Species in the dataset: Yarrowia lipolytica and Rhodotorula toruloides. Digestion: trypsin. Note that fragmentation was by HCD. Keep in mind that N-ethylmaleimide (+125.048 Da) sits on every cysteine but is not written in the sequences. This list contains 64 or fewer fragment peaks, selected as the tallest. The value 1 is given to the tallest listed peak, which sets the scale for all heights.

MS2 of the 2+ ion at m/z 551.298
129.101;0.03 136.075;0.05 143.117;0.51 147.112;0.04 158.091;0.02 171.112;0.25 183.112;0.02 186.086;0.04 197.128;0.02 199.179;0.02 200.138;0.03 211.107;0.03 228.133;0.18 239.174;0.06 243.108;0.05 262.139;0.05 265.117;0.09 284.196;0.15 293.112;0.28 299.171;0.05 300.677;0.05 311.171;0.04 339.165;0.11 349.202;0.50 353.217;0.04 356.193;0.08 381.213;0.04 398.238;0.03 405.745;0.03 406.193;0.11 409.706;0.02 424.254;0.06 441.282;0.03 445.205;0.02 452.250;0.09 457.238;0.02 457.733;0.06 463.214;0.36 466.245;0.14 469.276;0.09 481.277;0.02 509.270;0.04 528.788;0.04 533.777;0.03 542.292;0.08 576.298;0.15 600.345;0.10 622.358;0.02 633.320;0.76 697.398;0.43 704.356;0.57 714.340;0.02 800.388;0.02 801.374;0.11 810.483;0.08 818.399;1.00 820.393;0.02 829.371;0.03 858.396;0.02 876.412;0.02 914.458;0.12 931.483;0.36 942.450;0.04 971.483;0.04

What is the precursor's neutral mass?
By the relation M = (m/z − 1.00728) × 2, M is 1100.581 Da.

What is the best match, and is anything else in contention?
GLLNAGLGGSDK
Estimated probability: 99%

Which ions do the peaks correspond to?
129.101,y1-H2O
143.117,a2
147.112,y1
158.091,internal NA-CO
171.112,b2
186.086,internal NA
200.138,internal LN-CO
228.133,internal LN
243.108,internal NAG
262.139,y2
284.196,b3
299.171,internal LNA
356.193,internal LNAG
381.213,b4-NH3
398.238,b4
406.193,y4
409.706,y9++
441.282,a5
445.205,y5-H2O
452.250,b5-NH3
457.238,y10-H2O++
457.733,y10-NH3++
463.214,y5
466.245,y10++
469.276,b5
509.270,b6-NH3
542.292,precursor-H2O++
576.298,y6
622.358,b7-NH3
633.320,y7
704.356,y8
800.388,y9-H2O
801.374,y9-NH3
818.399,y9
914.458,y10-NH3
931.483,y10

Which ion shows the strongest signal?
The peak at m/z 818.399 is the ion y9, which here means the last 9 residues (NAGLGGSDK), charge 1+.

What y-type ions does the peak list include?
y1, y2, y4, y5, y6, y7, y8, y9 and y10.

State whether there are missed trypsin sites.
No missed cleavages.